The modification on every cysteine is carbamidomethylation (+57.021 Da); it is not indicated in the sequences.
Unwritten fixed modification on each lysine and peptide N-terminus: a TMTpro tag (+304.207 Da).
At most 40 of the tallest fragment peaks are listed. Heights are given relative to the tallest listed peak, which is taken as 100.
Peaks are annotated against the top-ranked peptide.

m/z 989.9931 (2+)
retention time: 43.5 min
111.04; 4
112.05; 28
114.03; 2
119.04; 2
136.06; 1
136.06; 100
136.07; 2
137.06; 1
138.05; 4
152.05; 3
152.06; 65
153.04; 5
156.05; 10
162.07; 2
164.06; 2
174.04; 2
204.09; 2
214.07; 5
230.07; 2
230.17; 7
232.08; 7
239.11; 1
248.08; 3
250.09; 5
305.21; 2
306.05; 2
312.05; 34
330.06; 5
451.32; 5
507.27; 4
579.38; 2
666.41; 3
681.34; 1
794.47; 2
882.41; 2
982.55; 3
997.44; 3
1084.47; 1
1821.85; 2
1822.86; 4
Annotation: 451.32 is y1, 579.38 is y2, 666.41 is y3, 794.47 is y4, 982.55 is y6, 507.27 is b2, 681.34 is b4, 882.41 is b6, 997.44 is b7, 1084.47 is b8, 305.21 is cleaved tag
Putative IDs:
1. SDSSNSDSTQSQK (probable, 90%)
Chemical formula: C66[13C]14H133N19[15N]4O34
Calculated mass: 1977.9736 Da
Error: -1.0 ppm
Intensity explained: 8%
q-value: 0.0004
From protein: Secreted frizzled-related protein 3 (FRZB, Q92765)
Precursor neutral mass: 1977.972 Da
Order not fixed by the main ion series: S1-D2, N5-S6

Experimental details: Sample species: Homo sapiens. Proteolytic enzyme: trypsin. Spectra from Orbitrap Exploris 480, fragmentation method HCD.